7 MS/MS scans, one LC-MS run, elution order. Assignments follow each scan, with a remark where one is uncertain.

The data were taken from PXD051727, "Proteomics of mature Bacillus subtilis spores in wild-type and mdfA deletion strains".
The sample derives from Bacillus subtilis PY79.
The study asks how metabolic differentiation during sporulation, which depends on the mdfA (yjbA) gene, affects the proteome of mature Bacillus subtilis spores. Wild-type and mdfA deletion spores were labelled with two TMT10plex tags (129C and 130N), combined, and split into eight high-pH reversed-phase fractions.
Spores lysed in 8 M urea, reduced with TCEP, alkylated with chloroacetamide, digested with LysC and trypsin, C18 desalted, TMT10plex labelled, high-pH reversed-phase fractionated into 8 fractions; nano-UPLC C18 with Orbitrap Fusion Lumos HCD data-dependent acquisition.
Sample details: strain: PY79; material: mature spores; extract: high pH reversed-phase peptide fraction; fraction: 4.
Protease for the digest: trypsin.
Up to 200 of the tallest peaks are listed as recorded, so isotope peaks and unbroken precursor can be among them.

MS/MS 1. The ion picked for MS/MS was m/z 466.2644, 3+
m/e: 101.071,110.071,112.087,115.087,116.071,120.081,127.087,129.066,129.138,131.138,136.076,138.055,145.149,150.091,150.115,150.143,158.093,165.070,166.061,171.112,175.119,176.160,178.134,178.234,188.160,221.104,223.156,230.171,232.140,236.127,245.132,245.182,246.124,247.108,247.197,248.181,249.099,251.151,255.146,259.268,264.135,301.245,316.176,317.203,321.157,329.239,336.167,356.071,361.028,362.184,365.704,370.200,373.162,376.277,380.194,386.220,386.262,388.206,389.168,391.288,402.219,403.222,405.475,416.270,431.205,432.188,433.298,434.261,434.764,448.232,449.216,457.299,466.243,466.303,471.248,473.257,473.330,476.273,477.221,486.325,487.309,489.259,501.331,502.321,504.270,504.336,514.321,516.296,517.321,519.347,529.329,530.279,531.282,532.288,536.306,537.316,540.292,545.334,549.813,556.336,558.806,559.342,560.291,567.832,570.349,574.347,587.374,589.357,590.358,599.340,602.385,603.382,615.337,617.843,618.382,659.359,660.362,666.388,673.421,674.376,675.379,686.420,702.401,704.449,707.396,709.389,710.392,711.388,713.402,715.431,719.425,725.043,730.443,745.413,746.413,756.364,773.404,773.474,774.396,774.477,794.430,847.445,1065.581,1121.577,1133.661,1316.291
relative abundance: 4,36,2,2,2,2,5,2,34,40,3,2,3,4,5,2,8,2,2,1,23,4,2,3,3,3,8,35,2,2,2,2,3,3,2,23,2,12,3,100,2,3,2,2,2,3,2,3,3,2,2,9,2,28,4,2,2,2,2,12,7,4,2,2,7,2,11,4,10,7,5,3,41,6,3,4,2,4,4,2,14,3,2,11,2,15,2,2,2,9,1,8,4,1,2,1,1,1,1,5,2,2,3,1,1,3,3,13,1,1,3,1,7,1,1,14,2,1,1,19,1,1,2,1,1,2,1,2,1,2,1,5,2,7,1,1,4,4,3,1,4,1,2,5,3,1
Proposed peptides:
* [TMT6plex]-VSM[Oxidation]NTNAGK[TMT6plex] with an M+1 precursor (less likely, 30%)
Labelled peaks: reporter ion 129.14; reporter ion 131.14; cleaved tag 230.17; a(1) 301.25; b(1) 329.24; y(1) 376.28; b(2) 416.27; y(2) 433.30; y(3)-H2O 486.33; y(3)-NH3 487.31; y(3) 504.34; y(4) 618.38; y(5)-NH3 702.40; y(5) 719.43

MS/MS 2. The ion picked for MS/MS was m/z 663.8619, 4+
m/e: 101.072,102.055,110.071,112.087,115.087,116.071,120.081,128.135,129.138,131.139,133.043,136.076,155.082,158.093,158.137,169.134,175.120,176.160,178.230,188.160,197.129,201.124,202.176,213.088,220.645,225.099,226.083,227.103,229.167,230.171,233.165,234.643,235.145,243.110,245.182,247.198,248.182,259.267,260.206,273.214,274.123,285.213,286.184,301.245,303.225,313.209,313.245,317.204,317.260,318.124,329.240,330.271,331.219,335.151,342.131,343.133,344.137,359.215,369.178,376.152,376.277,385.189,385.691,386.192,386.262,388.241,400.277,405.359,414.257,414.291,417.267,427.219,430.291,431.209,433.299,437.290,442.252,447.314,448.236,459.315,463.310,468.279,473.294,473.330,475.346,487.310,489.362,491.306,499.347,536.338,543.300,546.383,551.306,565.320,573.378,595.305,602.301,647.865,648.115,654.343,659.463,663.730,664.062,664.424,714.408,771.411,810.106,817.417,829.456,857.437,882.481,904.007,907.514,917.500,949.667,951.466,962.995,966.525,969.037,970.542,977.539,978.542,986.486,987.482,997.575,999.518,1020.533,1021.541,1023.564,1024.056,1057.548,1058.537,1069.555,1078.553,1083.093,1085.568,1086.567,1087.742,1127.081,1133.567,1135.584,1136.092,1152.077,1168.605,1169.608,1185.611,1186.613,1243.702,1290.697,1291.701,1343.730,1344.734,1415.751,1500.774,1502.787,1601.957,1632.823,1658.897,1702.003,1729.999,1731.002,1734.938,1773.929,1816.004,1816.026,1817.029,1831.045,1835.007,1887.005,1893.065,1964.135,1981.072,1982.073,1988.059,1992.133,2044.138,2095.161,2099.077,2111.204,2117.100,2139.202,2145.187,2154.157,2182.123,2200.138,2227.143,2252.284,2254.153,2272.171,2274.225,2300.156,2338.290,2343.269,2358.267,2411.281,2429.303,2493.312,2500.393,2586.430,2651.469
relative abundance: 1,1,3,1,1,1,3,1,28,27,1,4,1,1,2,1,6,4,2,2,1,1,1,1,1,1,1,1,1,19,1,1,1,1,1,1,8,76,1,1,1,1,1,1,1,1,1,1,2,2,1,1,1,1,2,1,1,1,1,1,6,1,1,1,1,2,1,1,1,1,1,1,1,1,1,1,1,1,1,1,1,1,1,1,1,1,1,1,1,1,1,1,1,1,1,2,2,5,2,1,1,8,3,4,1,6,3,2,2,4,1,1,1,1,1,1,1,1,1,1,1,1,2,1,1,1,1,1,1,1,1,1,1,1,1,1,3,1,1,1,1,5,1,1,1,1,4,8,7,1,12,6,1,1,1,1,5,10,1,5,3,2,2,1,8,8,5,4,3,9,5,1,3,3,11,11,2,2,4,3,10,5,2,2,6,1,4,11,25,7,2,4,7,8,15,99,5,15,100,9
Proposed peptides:
* [TMT6plex]-M[Oxidation]ETLDK[TMT6plex]DK[TMT6plex]EYVFIC[Carbamidomethyl]R with an M+2 precursor (highly likely, 90%)
Calculated mass: 2649.4115 Da
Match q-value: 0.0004
Organism: Bacillus subtilis
Labelled peaks: Imm-E 102.06; Imm-R-NH3 112.09; Imm-F 120.08; reporter ion 128.14; reporter ion 129.14; reporter ion 131.14; Imm-C(cam) 133.04; Imm-Y 136.08; y(1)-NH3 158.09; y(1) 175.12; cleaved tag 230.17; y(2)-NH3 318.12; y(2) 335.15; y(3)-NH3 431.21; b(2)-CH4SO 442.25; y(3) 448.24; b(3)-CH4SO 543.30; y(4) 595.31; b(5)-CH4SO 771.41; y(6) 857.44; y(7) 986.49; y(7) iso1 987.48; b(7)-CH4SO 1243.70; y(8) 1343.73; y(8) iso1 1344.73; b(9)-CH4SO 1730.00; b(9)-CH4SO iso1 1731.00; y(10) 1816.03; y(10) iso1 1817.03; b(10)-CH4SO 1893.07; b(11)-CH4SO 1992.13; y(12) 2044.14; b(12)-CH4SO 2139.20; y(13) 2145.19; b(13)-CH4SO 2252.28; y(14) 2274.23

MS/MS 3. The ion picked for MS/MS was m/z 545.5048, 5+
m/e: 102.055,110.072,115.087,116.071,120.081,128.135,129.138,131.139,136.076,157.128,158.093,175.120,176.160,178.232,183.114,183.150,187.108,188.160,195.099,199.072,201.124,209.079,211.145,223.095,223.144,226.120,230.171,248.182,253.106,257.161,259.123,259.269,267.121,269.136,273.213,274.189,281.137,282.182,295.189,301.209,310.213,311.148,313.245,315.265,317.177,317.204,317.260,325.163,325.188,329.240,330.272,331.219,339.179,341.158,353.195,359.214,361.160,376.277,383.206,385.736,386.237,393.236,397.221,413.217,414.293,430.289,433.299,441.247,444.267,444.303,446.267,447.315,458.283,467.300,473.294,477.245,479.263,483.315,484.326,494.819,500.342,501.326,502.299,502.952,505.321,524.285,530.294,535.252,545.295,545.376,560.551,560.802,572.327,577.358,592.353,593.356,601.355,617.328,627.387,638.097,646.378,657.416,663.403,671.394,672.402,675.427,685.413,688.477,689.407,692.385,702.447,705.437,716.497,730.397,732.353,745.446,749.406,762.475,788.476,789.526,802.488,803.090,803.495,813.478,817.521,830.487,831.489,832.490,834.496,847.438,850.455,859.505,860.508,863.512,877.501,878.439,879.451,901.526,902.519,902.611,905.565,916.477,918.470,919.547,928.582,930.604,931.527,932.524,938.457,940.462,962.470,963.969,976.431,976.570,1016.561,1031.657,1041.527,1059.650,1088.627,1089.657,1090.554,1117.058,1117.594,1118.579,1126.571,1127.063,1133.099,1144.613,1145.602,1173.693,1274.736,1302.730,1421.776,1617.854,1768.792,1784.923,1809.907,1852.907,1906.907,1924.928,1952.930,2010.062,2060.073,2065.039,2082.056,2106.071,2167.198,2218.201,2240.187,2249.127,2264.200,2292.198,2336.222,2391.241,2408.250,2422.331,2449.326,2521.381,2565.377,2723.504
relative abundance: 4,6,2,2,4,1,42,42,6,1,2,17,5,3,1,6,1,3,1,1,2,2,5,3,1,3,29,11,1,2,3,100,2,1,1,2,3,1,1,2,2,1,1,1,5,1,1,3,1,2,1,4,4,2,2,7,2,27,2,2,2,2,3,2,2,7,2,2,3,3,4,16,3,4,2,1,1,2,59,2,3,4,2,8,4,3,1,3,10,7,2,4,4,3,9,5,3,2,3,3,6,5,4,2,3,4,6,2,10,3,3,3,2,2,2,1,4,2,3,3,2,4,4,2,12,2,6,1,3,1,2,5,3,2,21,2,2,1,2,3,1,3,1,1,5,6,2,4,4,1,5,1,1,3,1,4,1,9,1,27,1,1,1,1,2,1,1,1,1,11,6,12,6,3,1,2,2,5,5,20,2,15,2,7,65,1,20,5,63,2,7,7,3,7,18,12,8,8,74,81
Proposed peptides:
* [TMT6plex]-TK[TMT6plex]EIENEWEQK[TMT6plex]DPLVR, carrying a sodium ion in place of a proton (+21.982 Da) at an undetermined site (highly likely, 90%)
Organism: Bacillus subtilis
Labelled peaks: Imm-E 102.06; reporter ion 128.14; reporter ion 129.14; reporter ion 131.14; y(1)-NH3 158.09; y(1) 175.12; cleaved tag 230.17; y(2)-NH3 257.16; y(2) 274.19; b(1) 331.22; y(4)-NH3 467.30; y(4) 484.33; b(2) 688.48; a(3) 789.53; b(3) 817.52; a(4) 902.61; b(4) 930.60; a(5) 1031.66; b(5) 1059.65; b(6) 1173.69; a(7) 1274.74; b(7) 1302.73; y(9) 1421.78; b(9) 1617.85; b(12) 2240.19; precursor 2723.50

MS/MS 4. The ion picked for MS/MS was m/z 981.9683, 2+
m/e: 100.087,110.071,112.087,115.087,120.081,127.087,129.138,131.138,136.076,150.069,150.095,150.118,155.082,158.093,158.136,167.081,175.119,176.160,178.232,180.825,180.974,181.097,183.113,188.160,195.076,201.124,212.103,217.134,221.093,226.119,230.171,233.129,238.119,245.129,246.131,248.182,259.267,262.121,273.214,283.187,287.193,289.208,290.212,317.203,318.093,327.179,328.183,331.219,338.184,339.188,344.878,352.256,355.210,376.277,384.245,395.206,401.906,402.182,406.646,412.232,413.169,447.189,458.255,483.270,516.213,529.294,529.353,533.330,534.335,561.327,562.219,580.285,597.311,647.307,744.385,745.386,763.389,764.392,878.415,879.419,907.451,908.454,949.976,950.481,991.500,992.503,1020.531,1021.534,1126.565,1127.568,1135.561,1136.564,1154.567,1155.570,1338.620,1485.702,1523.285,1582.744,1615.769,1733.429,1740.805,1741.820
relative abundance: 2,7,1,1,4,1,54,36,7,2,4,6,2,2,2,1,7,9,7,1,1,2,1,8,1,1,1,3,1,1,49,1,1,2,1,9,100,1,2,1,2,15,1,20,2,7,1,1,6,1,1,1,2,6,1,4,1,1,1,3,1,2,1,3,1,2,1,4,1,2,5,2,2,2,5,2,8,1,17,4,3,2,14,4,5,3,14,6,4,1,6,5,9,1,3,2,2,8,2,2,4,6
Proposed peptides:
* [TMT6plex]-SPFSDDLYFNAGPM[Oxidation]R with an M+1 precursor (almost certain, 98%)
Calculated mass: 1960.9192 Da
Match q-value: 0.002
Organism: Bacillus subtilis
Labelled peaks: Imm-R-NH3 112.09; Imm-F 120.08; reporter ion 129.14; reporter ion 131.14; Imm-Y 136.08; y(1)-NH3 158.09; y(1) 175.12; int(AGP) 226.12; cleaved tag 230.17; a(1) 289.21; a(1) iso1 290.21; b(1) 317.20; int(SDD) 318.09; y(3)-CH4SO 355.21; y(3)-NH3 402.18; y(4)-CH4SO 412.23; int(PFSD) 447.19; y(5)-CH4SO 483.27; a(3) 533.33; a(3) iso1 534.34; b(3) 561.33; int(PFSDD) 562.22; y(6)-CH4SO 597.31; y(7)-CH4SO 744.39; y(7)-CH4SO iso1 745.39; b(5) 763.39; b(5) iso1 764.39; b(6) 878.42; b(6) iso1 879.42; y(8)-CH4SO 907.45; y(8)-CH4SO iso1 908.45; b(7) 991.50; b(7) iso1 992.50; y(9)-CH4SO 1020.53; y(9)-CH4SO iso1 1021.53; a(8) 1126.57; a(8) iso1 1127.57; y(10)-CH4SO 1135.56; y(10)-CH4SO iso1 1136.56; b(8) 1154.57; b(8) iso1 1155.57

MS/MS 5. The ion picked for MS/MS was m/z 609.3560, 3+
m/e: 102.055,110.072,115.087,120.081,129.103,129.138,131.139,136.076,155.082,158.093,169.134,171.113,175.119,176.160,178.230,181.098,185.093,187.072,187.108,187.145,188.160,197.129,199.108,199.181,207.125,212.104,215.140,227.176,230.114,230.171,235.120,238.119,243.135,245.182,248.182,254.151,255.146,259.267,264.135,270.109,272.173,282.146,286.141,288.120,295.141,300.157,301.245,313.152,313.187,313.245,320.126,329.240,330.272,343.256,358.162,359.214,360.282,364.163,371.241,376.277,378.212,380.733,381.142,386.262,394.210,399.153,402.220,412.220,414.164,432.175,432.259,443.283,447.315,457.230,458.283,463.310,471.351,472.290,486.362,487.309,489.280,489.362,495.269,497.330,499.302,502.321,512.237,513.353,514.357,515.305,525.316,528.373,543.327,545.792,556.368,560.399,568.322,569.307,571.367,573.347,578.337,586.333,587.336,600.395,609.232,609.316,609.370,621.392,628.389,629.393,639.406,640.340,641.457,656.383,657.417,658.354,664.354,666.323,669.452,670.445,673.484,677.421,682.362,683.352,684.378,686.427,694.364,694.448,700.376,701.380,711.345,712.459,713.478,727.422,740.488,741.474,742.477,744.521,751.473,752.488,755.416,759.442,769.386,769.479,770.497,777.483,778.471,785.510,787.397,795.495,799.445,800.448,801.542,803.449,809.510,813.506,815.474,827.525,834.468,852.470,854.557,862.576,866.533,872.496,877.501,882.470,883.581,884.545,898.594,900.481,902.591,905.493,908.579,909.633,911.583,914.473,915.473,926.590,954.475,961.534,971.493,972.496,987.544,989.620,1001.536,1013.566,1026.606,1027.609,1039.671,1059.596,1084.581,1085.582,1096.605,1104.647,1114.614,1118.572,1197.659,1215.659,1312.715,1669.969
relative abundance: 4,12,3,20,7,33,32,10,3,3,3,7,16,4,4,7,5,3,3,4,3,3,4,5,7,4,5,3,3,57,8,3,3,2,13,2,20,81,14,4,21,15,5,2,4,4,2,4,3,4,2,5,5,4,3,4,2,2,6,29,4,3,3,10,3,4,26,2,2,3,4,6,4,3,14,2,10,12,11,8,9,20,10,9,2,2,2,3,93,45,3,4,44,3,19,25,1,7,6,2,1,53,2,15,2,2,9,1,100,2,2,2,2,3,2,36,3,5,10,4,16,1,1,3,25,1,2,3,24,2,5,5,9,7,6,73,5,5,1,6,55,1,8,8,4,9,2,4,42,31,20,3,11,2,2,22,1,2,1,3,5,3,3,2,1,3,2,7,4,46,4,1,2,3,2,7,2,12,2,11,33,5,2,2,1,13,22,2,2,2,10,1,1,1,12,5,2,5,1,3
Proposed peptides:
* [TMT6plex]-GDLLLIGDVNPGGTVR with an M+1 precursor (almost certain, 99%)
Calculated mass: 1824.0308 Da
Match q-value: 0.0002
Organism: Bacillus subtilis
Labelled peaks: reporter ion 129.14; reporter ion 131.14; y(1)-NH3 158.09; y(1) 175.12; int(PGG) 212.10; cleaved tag 230.17; int(IGD) 286.14; int(PGGT) 313.15; b(2) 402.22; int(PGGTV) 412.22; y(4) 432.26; a(3) 487.31; y(5) 489.28; b(3) 515.31; y(6)-H2O 568.32; y(6)-NH3 569.31; y(6) 586.33; y(6) iso1 587.34; a(4) 600.40; b(4) 628.39; b(4) iso1 629.39; y(7)-H2O 682.36; y(7)-NH3 683.35; y(7) 700.38; y(7) iso1 701.38; a(5) 713.48; b(5) 741.47; b(5) iso1 742.48; y(8) 799.45; y(8) iso1 800.45; b(6) 854.56; a(7) 883.58; b(7) 911.58; y(9) 914.47; y(9) iso1 915.47; y(10)-NH3 954.48; y(10) 971.49; y(10) iso1 972.50; b(8) 1026.61; b(8) iso1 1027.61; y(11) 1084.58; y(11) iso1 1085.58; y(12) 1197.66

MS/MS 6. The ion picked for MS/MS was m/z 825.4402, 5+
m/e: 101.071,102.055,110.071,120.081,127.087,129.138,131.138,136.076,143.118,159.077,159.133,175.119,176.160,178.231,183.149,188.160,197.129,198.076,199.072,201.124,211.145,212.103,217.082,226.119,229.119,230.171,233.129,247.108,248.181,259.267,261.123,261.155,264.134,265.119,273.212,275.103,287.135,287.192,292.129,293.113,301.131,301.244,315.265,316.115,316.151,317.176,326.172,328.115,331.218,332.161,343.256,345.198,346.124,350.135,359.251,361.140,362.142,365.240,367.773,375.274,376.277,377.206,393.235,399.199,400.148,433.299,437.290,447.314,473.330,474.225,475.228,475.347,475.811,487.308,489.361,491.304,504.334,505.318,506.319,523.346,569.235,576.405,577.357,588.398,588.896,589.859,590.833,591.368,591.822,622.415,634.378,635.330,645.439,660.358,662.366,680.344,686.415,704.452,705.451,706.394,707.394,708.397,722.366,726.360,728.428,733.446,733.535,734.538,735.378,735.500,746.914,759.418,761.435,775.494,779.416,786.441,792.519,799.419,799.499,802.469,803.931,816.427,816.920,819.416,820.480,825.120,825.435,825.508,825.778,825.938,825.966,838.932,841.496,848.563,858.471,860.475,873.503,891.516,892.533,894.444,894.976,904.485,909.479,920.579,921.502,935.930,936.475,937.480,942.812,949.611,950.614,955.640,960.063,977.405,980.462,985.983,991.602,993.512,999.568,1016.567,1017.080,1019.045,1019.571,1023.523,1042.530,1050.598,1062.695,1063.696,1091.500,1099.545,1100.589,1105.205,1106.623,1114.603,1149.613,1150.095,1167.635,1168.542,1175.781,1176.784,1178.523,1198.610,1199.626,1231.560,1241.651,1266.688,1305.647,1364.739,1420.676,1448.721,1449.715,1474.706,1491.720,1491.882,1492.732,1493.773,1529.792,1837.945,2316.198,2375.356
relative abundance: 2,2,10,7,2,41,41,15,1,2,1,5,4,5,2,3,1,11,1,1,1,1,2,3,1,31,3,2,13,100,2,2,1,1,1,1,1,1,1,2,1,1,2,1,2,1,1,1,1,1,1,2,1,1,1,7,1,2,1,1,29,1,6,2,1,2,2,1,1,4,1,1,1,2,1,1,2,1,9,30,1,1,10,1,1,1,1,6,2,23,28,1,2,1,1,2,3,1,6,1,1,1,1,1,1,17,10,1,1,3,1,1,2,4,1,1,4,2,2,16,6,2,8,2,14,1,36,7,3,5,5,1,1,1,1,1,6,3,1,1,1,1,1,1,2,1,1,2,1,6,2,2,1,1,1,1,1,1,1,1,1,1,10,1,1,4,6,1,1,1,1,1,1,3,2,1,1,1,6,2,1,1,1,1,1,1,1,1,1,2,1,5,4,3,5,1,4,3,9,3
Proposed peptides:
* [TMT6plex]-YLAGVSAQYESEVVYHNM[Oxidation]K[TMT6plex]EDLEAQGIVFK[TMT6plex] with an M+2 precursor (highly likely, 90%)
Calculated mass: 4120.1436 Da
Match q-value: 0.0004
Organism: Bacillus subtilis
Labelled peaks: Imm-Q 101.07; Imm-E 102.06; Imm-H 110.07; Imm-F 120.08; reporter ion 129.14; reporter ion 131.14; Imm-Y 136.08; int(SA) 159.08; int(ES-H2O) 199.07; int(EV-CO) 201.12; int(ES) 217.08; int(EV) 229.12; cleaved tag 230.17; int(QY-CO) 264.13; int(YE-CO) 265.12; int(YE-H2O) 275.10; int(SAQ) 287.14; int(QY) 292.13; int(YE) 293.11; int(YH) 301.13; int(SEV) 316.15; int(ESE-H2O) 328.12; int(ESE) 346.12; y(1)-NH3 359.25; a(1) 365.24; y(1) 376.28; b(1) 393.24; int(K[TMT6plex]E) 487.31; b(2) 506.32; y(2) 523.35; b(3) 577.36; y(3) 622.42; b(4) 634.38; a(5) 705.45; b(5) 733.45; y(4) 735.50; y(5)-NH3 775.49; y(5) 792.52; b(6)-H2O 802.47; b(6) 820.48; b(7)-H2O 873.50; b(7) 891.52; y(6) 920.58; b(8) 1019.57; b(22)-NH3^2 1492.73

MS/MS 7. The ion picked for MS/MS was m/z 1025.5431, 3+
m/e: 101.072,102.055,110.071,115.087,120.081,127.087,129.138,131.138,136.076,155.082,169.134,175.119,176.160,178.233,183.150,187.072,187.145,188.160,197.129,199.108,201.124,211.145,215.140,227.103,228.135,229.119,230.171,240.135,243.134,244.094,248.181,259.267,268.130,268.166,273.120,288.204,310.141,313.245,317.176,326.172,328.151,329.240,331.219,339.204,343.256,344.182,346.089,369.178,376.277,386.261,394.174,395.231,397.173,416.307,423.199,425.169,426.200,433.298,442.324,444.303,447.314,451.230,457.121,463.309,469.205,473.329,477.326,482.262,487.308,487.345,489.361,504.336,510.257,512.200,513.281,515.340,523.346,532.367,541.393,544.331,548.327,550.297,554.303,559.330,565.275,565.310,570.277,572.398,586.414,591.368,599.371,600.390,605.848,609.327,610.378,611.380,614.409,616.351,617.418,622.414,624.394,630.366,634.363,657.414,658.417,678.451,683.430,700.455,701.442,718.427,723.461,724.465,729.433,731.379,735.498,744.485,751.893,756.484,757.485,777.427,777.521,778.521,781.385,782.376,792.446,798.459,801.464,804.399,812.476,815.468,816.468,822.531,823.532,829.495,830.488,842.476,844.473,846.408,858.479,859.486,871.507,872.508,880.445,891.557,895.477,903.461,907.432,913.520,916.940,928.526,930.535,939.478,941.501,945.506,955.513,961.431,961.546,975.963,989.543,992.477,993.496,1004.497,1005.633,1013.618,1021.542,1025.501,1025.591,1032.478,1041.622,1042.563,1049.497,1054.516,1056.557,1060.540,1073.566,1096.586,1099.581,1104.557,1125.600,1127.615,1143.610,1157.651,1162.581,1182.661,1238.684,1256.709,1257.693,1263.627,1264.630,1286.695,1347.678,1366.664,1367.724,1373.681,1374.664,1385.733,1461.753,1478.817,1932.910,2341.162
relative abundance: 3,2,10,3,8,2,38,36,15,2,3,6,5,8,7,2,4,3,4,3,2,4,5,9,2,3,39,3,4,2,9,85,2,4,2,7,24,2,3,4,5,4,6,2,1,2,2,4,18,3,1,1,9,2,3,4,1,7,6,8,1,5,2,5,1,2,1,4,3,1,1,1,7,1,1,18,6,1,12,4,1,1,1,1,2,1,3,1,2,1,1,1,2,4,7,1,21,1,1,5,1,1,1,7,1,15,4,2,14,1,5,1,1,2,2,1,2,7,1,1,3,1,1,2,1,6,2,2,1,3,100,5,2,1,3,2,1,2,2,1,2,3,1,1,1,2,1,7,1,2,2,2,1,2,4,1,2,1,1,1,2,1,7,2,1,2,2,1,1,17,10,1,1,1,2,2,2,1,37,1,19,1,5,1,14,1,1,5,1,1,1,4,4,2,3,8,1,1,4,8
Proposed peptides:
* [TMT6plex]-TIAVSDPETIELAIQTLK[TMT6plex]EEN[Deamidated]DNA with an M+1 precursor (more likely than not, 70%)
* [TMT6plex]-TIAVSDPETIELAIQ[Deamidated]TLK[TMT6plex]EENDN[Deamidated]A (less likely, 10%)
* [TMT6plex]-TIAVSDPETIELAIQ[Deamidated]TLK[TMT6plex]EEN[Deamidated]DNA (less likely, 5%)
Organism: Bacillus subtilis
Labelled peaks (best match): Imm-Q 101.07; Imm-E 102.06; reporter ion 129.14; reporter ion 131.14; y(2)-NH3 187.07; cleaved tag 230.17; int(PET-H2O) 310.14; int(ETI-H2O) 326.17; int(PET) 328.15; b(1) 331.22; int(ETI) 344.18; a(2) 416.31; b(2) 444.30; a(3) 487.35; b(3) 515.34; int(PETIE) 570.28; int(TLK[TMT6plex]) 572.40; a(4) 586.41; int(LK[TMT6plex]E) 600.39; b(4) 614.41; int(K[TMT6plex]EE) 616.35; b(5)-H2O 683.43; int(QTLK[TMT6plex]) 700.46; b(5) 701.44; int(LK[TMT6plex]EE) 729.43; int(K[TMT6plex]EEN[Deamidated]) 731.38; b(6)-H2O 798.46; b(6) 816.47; b(7) 913.52; y(7)-NH3 1032.48; b(8) 1042.56; y(7) 1049.50; b(9)-H2O 1125.60; b(9) 1143.61; y(8) 1162.58; b(10)-H2O 1238.68; y(9) 1263.63; y(9) iso1 1264.63; b(11)-H2O 1367.72; y(10)-H2O 1373.68; y(10)-NH3 1374.66; b(11) 1385.73